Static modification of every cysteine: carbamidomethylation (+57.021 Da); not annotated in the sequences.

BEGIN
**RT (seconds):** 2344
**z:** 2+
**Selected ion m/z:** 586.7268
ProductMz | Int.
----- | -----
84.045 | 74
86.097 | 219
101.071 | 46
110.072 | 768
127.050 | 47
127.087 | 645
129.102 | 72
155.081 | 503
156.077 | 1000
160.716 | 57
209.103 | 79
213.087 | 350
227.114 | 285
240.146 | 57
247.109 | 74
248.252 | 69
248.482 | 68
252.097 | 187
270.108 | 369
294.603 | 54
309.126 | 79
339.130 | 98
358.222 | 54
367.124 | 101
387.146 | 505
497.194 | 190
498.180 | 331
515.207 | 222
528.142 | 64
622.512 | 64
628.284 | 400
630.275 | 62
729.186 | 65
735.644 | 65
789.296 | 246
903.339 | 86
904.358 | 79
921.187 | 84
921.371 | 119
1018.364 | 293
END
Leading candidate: GPDN[Deamidated]CIQCAH
Confidence in the match: 0.99
Modifications: deamidation on N4 | Chemical formula: C45H69N15O18S2 | Matched intensity: 82% | Bond coverage: 7 of 9 | Order not shown by the fragments: G1-P2, N4-C5
Ions assigned:
* 156.08 = y(1)
* 227.11 = y(2)
* 387.15 = y(3)
* 515.21 = y(4)
* 628.28 = y(5)
* 903.34 = y(7)
* 1018.36 = y(8)
* 155.08 = b(2)
* 270.11 = b(3)
* 209.10 = y(2)-H2O
* 497.19 = y(4)-H2O
* 498.18 = y(4)-NH3
* 252.10 = b(3)-H2O
* 367.12 = b(4)-H2O
* 528.14 = b(5)-NH3
* 127.09 = a(2)
* 213.09 = PD internal
* 84.05 = Imm-Q-NH3
* 86.10 = Imm-L/I
* 101.07 = Imm-Q
* 110.07 = Imm-H

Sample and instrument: Species sampled: Homo sapiens. Sample conditions: material: cells; genotype: EGFR S1039A; extract: EGFR immunoprecipitate; method: AP-MS, Q Exactive. Fragment ions were generated by HCD.